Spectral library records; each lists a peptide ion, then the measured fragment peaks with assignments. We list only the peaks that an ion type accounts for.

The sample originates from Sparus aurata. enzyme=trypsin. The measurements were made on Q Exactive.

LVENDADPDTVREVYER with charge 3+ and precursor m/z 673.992
peak_mz: 173.1273 height: 2 ann: int. TV-CO
peak_mz: 175.1183 height: 14 ann: y1
peak_mz: 185.1641 height: 37 ann: a2
peak_mz: 201.1226 height: 4 ann: int. TV
peak_mz: 213.0857 height: 2 ann: int. DP
peak_mz: 213.1588 height: 16 ann: b2
peak_mz: 226.0808 height: 4 ann: int. EN-H2O
peak_mz: 229.1174 height: 3 ann: int. VE
peak_mz: 244.0914 height: 2 ann: int. EN
peak_mz: 284.1224 height: 2 ann: int. ADP
peak_mz: 467.2239 height: 2 ann: y3
peak_mz: 526.2780 height: 17 ann: y8++
peak_mz: 623.3116 height: 2 ann: y10-H2O++
peak_mz: 623.8069 height: 5 ann: y10-NH3++
peak_mz: 632.3171 height: 100 ann: y10++
peak_mz: 689.8298 height: 5 ann: y11++
peak_mz: 725.3484 height: 14 ann: y12++
peak_mz: 782.8618 height: 8 ann: y13++
peak_mz: 831.3704 height: 3 ann: y14-NH3++
peak_mz: 839.8834 height: 17 ann: y14++
peak_mz: 895.3967 height: 7 ann: y15-H2O++
peak_mz: 895.8997 height: 10 ann: y15-NH3++
peak_mz: 904.4086 height: 28 ann: y15++
peak_mz: 953.9389 height: 4 ann: y16++
peak_mz: 1246.6017 height: 3 ann: y10-NH3
Posterior probability: 99%

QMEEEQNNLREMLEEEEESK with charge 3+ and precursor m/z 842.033
peak_mz: 216.1329 height: 13 ann: y2-H2O
peak_mz: 232.1103 height: 22 ann: a2
peak_mz: 234.1438 height: 78 ann: y2
peak_mz: 241.0805 height: 46 ann: int. EE-H2O
peak_mz: 242.0945 height: 22 ann: b2-H2O
peak_mz: 243.0788 height: 26 ann: b2-NH3
peak_mz: 259.0913 height: 47 ann: int. EE
peak_mz: 260.1051 height: 11 ann: b2
peak_mz: 345.1756 height: 22 ann: y3-H2O
peak_mz: 363.1858 height: 21 ann: y3
peak_mz: 370.1223 height: 15 ann: int. EEE-H2O
peak_mz: 371.1355 height: 8 ann: b3-H2O
peak_mz: 372.1201 height: 30 ann: b3-NH3
peak_mz: 388.1338 height: 11 ann: int. EEE
peak_mz: 389.1467 height: 9 ann: b3
peak_mz: 492.2272 height: 22 ann: y4
peak_mz: 501.1634 height: 11 ann: b4-NH3
peak_mz: 621.2739 height: 24 ann: y5
peak_mz: 704.8122 height: 25 ann: y11++
peak_mz: 750.3129 height: 20 ann: y6
peak_mz: 761.3523 height: 12 ann: y12++
peak_mz: 818.3747 height: 11 ann: y13++
peak_mz: 836.0243 height: 100 ann: p-H2O+++
peak_mz: 875.3970 height: 38 ann: y14++
peak_mz: 878.8824 height: 10 ann: b14-H2O++
peak_mz: 879.3535 height: 25 ann: y7
peak_mz: 930.9152 height: 22 ann: y15-NH3++
peak_mz: 939.4260 height: 26 ann: y15++
peak_mz: 943.3990 height: 9 ann: b15-H2O++
peak_mz: 992.4352 height: 20 ann: y8
peak_mz: 994.9397 height: 9 ann: y16-H2O++
peak_mz: 1003.9472 height: 39 ann: y16++
peak_mz: 1007.9249 height: 11 ann: b16-H2O++
peak_mz: 1059.4585 height: 10 ann: y17-H2O++
peak_mz: 1059.9581 height: 17 ann: y17-NH3++
peak_mz: 1068.4675 height: 31 ann: y17++
peak_mz: 1072.4457 height: 8 ann: b17-H2O++
peak_mz: 1072.9481 height: 13 ann: b17-H2O++ 13C
peak_mz: 1123.9813 height: 18 ann: y18-H2O++
peak_mz: 1124.4895 height: 41 ann: y18-H2O++ 13C
peak_mz: 1132.9891 height: 41 ann: y18++
peak_mz: 1133.4891 height: 62 ann: y18++ 13C
peak_mz: 1136.9706 height: 14 ann: b18-H2O++
peak_mz: 1774.7540 height: 8 ann: b14
Posterior probability: 99%